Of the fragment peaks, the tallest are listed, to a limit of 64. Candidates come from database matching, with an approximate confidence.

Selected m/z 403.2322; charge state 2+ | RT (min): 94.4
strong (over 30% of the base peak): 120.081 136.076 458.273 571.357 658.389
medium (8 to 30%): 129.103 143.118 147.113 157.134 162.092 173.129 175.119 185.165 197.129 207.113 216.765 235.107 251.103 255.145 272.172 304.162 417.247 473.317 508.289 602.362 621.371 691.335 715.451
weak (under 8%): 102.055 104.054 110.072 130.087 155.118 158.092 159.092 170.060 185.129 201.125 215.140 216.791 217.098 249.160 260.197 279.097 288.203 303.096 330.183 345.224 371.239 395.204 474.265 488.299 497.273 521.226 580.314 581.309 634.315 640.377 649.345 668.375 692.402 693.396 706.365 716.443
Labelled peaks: y1 (175.119) | y2 (272.172) | y3 (371.239) | y4 (458.273) | y5 (571.357) | y6 (658.389) | b2 (235.107) | y1-NH3 (158.092) | y2-NH3 (255.145) | y6-H2O (640.377) | b2-H2O (217.098) | b3-H2O (330.183) | a2 (207.113) | SL-CO internal (173.129) | VP internal (197.129) | SL internal (201.125) | F immonium (120.081)
Best candidate: FSLSVPR
Probability correct: 0.99
Modified residues: none
Formula: C37H60N10O10
Calculated mass: 804.4494 Da
Mass error: +0.6 ppm
Matched intensity: 50%
Cleavages seen: 6 of 6
Source protein: Cyclin-dependent kinase 18 (CDK18, Q07002)
Protein's organism: Homo sapiens
Precursor neutral mass: 804.450 Da
Order not fixed by the main ion series: none

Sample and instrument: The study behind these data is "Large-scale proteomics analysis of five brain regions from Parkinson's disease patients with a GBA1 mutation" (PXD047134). Derived from Homo sapiens. Conditions of this sample: material: brain tissue; clinical group: idiopathic Parkinson's disease. Protease used: trypsin. Spectra were recorded on Q Exactive HF using HCD fragmentation.